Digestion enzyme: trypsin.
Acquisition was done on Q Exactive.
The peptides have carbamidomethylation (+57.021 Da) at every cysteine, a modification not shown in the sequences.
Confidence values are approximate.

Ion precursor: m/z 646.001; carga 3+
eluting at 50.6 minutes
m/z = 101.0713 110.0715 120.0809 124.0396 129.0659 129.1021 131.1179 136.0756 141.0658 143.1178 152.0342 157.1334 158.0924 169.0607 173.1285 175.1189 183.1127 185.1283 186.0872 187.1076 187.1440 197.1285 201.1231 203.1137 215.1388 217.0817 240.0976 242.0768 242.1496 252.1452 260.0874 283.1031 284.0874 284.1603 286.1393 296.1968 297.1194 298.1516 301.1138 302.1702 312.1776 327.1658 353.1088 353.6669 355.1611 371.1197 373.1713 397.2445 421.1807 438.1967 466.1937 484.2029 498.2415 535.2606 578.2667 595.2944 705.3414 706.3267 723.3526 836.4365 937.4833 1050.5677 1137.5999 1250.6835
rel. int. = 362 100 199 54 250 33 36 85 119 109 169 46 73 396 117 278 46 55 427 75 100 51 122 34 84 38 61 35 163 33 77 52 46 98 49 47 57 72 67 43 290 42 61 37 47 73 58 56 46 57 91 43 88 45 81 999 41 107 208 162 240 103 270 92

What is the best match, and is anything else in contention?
{"GQQGDSLLSLTLQPGEHR": "secure"}

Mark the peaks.
595.2944 (y5), 186.0872 (b2), 169.0607 (b2-NH3), 101.0713 (imm(Q)), 312.1776 (y2), 175.1189 (y1), 1137.5999 (y10), 937.4833 (y8), 723.3526 (y6), 242.1496 (int(LQ)), 836.4365 (y7), 201.1231 (int(SL)), 173.1285 (int(SL-CO)), 706.3267 (y6-NH3), 1050.5677 (y9), 110.0715 (imm(H)), 187.1440 (int(LT-CO)), 284.1603 (int(SLT-H2O)), 1250.6835 (y11), 498.2415 (y4), 215.1388 (int(LT)), 578.2667 (y5-NH3), 260.0874 (int(GDS)), 158.0924 (a2), 298.1516 (y5++), 301.1138 (int(QGD)), 373.1713 (int(GDSL)), 297.1194 (b3-NH3), 197.1285 (int(LT-H2O)), 421.1807 (int(PGEH)), 183.1127 (int(SL-H2O)), 302.1702 (int(SLT)), 705.3414 (y6-H2O), 353.6669 (y6-NH3++), 242.0768 (int(GDS-H2O))

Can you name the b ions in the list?
b2.

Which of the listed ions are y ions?
y1, y2, y4, y5, y6, y7, y8, y9, y10 and y11.